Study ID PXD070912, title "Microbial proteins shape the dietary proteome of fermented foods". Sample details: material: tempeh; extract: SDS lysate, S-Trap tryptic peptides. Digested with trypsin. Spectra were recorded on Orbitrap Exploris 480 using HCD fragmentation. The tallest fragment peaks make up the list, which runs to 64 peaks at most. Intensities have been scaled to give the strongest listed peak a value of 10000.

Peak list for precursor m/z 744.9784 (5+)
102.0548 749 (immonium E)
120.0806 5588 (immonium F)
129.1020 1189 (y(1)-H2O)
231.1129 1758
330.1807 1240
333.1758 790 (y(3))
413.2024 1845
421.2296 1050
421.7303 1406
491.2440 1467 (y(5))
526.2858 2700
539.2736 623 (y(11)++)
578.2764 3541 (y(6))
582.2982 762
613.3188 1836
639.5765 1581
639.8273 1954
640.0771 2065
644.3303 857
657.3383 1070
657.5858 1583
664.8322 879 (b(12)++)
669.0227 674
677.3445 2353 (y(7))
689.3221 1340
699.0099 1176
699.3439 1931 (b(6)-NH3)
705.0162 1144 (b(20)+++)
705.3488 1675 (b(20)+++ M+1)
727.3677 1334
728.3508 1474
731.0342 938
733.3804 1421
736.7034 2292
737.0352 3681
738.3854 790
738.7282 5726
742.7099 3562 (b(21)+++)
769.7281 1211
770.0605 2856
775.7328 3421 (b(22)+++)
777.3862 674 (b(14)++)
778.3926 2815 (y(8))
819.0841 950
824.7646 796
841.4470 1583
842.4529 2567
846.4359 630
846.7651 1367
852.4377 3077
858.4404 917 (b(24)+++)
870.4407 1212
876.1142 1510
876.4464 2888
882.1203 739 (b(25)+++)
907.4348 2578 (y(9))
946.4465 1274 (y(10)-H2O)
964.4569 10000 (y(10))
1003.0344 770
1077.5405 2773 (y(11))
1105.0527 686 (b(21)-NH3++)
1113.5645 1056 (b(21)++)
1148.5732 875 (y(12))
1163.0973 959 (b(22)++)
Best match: QYAQKPKPSEGNPQKEGTGSIVFTAIGETVSSAGEK
Match confidence: 90%
Error: -2.3 ppm
Explained intensity: 46%
Cleavages seen: 14 of 35
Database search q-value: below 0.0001
Precursor neutral mass: 3719.856 Da
Residues whose order the peaks leave open: Q1-N12, P13-Q14, K15-S20, F23-T24, S32-A33, G34-K36